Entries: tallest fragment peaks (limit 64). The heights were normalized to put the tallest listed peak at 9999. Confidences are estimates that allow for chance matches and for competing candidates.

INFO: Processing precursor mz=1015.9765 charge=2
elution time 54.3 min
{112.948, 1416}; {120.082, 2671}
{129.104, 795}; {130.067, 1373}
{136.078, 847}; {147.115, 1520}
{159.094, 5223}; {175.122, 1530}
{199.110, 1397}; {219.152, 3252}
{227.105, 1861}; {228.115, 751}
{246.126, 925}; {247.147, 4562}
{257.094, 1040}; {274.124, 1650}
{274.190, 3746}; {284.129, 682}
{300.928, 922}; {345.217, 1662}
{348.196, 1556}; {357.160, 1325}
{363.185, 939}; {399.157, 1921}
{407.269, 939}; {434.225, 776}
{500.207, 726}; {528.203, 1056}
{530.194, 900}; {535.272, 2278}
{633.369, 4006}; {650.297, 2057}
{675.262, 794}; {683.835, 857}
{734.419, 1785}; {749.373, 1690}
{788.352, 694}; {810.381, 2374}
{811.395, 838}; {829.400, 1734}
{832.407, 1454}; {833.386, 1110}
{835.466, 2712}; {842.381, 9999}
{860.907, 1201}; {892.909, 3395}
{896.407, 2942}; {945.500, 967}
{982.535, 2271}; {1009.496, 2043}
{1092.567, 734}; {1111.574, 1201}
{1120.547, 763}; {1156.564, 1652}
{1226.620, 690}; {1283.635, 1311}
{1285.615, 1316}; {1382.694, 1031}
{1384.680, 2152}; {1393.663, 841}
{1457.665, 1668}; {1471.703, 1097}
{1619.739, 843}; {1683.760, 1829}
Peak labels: 175.122 -> y1, 363.185 -> y3, 434.225 -> y4, 535.272 -> y5, 650.297 -> y6, 749.373 -> y7, 896.407 -> y8, 1009.496 -> y9, 1156.564 -> y10, 1285.615 -> y11, 1457.665 -> y13, 1683.760 -> y15, 842.381 -> y15^2, 892.909 -> y16^2, 247.147 -> b2, 348.196 -> b3, 832.407 -> y8-CH4SO, 945.500 -> y9-CH4SO, 1092.567 -> y10-CH4SO, 1393.663 -> y13-CH4SO, 810.381 -> y15-CH4SO^2, 833.386 -> y15-H2O^2, 860.907 -> y16-CH4SO^2, 219.152 -> a2, 199.110 -> int TP, 227.105 -> int PE, 284.129 -> int PEG, 399.157 -> int PEGD, 528.203 -> int PEGDE, 120.082 -> immonium F
What it could be:
1) FVTPEGDEFIM(ox)VDTAGMR (prob. 0.99)
Modified residues: oxidation on M11 | Molecular formula: C88H135N21O30S2 | Calculated monoisotopic mass: 2029.9125 Da | Mass error: +12.8 ppm | Share of listed intensity explained: 55% | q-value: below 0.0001 | Stretches of unproven order: F1-V2, P4-E5, G6-D7, G16-M17

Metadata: Sample details: material: bacterial cells; medium: meat simulation medium; time: exponential growth phase. Cleaved with trypsin. Fragment spectra were generated by HCD and measured on Q Exactive HF-X.